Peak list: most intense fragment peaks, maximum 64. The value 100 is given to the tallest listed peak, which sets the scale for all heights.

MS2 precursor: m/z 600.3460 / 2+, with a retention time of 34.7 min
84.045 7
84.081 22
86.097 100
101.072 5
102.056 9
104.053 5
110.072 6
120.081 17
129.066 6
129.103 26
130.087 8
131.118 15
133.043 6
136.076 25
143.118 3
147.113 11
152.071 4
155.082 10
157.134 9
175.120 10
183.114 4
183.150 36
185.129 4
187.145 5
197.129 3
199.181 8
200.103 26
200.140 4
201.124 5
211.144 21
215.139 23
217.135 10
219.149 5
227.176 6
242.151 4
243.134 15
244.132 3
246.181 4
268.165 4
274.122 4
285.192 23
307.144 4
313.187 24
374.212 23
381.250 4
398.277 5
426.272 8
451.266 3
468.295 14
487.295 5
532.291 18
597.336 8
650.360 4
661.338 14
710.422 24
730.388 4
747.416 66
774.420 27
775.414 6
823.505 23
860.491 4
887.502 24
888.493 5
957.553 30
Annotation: 175.12 [y1+], 532.29 [y4+], 661.34 [y5+], 774.42 [y6+], 887.50 [y7+], 129.07 [b2+], 200.10 [b3+], 313.19 [b4+], 426.27 [b5+], 468.30 [y4-CH4SO+], 597.34 [y5-CH4SO+], 710.42 [y6-CH4SO+], 823.51 [y7-CH4SO+], 101.07 [a2+], 285.19 [a4+], 398.28 [a5+], 242.15 [internal GAI], 84.05 [immonium E-H2O], 86.10 [immonium L/I], 102.06 [immonium E], 104.05 [immonium M]
Proposed peptides: {"AGAIILEPIM(ox)R": "70%"}
Measured neutral mass: 1198.677 Da

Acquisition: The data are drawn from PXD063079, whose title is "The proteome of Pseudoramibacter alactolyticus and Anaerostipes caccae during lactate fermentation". Organisms in this study: Anaerostipes caccae and Pseudoramibacter alactolyticus. Recorded for this sample: material: cells; time: mid-exponential phase. Protein cleavage by trypsin. Setup: Q Exactive, HCD.